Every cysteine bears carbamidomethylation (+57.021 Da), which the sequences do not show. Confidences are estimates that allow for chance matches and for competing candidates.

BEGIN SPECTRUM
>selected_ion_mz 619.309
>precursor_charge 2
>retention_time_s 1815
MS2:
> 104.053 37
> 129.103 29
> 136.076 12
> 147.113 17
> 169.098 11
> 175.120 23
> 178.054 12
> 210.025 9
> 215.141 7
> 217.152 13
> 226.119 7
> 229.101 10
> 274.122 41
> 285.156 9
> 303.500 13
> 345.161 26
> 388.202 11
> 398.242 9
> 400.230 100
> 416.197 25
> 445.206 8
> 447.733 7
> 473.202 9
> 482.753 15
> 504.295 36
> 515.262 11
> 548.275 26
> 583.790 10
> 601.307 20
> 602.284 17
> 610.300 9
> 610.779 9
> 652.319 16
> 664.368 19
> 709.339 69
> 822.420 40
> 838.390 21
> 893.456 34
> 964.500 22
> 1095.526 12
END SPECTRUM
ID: AAMAALGHDPQR
Posterior probability: 99%
PTMs: none
Formula: C51H84N18O16S
Calculated mass: 1236.6033 Da
Share of listed intensity explained: 67%
Bond coverage: 10 of 11
From protein: Arginine--tRNA ligase (argS, A0ABT6TPU2)
Neutral mass: 1236.603 Da
Order not fixed by the main ion series: P10-Q11
Explained peaks:
imm M	104.05
y1	175.12
internal PQ	226.12
b3	274.12
b4	345.16
a5	388.20
y3	400.23
b5	416.20
y9²⁺	482.75
y4	515.26
y10²⁺	548.28
y11²⁺	583.79
precursor-H2O²⁺	610.30
y5	652.32
y6	709.34
y7	822.42
b9	838.39
y8	893.46
y9	964.50
y10	1095.53

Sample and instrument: Sampled organism(s): Cohnella sp. Sample details: strain: 56 VKM B-36720; genome: JAZDQE000000000; material: culture supernatant (secretome); extract: in-gel tryptic digest. The enzyme used for digestion was trypsin. Data were collected with HCD fragmentation on Q Exactive HF.